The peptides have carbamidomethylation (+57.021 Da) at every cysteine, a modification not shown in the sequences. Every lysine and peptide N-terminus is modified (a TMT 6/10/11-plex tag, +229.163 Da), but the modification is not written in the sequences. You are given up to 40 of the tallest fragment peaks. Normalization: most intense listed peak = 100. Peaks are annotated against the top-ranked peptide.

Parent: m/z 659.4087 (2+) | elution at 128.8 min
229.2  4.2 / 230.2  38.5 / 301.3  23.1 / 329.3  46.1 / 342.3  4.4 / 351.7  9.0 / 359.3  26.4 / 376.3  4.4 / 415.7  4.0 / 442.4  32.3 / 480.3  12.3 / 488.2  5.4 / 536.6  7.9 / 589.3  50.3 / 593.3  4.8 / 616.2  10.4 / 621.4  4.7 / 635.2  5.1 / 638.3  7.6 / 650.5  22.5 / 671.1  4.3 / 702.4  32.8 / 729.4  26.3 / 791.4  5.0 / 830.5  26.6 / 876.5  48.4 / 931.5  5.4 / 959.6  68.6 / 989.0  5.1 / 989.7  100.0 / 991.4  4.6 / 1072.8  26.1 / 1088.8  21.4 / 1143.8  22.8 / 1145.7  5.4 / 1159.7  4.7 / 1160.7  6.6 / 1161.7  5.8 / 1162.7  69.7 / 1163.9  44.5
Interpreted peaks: y2-17 (229.2) | a1 (301.3) | b1 (329.3) | y3-17 (342.3) | y3 (359.3) | b2 (442.4) | y4 (488.2) | b3 (589.3) | y5 (616.2) | precursor-18^2 (650.5) | b4 (702.4) | y6 (729.4) | b5 (830.5) | y7 (876.5) | a6 (931.5) | b6 (959.6) | y8 (989.7) | b7 (1072.8) | b8 (1143.8)
Candidate: VLFLQELAR
Posterior probability: 99%
Modifications: only the fixed ones
Mass error: +0.7 ppm
Organism: Paratrimastix pyriformis
Neutral mass: 1316.803 Da
Cleavage: one end was not made by the enzyme
Residues the ladder does not order: none

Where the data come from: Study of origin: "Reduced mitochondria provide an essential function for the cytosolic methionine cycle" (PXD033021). Organism of origin: Paratrimastix pyriformis. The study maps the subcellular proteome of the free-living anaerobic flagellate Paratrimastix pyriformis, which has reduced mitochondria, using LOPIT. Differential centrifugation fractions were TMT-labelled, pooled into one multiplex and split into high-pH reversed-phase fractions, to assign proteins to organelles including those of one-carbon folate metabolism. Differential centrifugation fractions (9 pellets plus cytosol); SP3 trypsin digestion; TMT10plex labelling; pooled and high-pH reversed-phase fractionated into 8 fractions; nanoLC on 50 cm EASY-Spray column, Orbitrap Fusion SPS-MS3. Recorded for this sample: material: cells; tmt channels: differential centrifugation subcellular fractions (LOPIT). The proteins underwent trypsin digestion. These are CID spectra acquired on Orbitrap Fusion. Fragment m/z values are accurate only to about 0.5.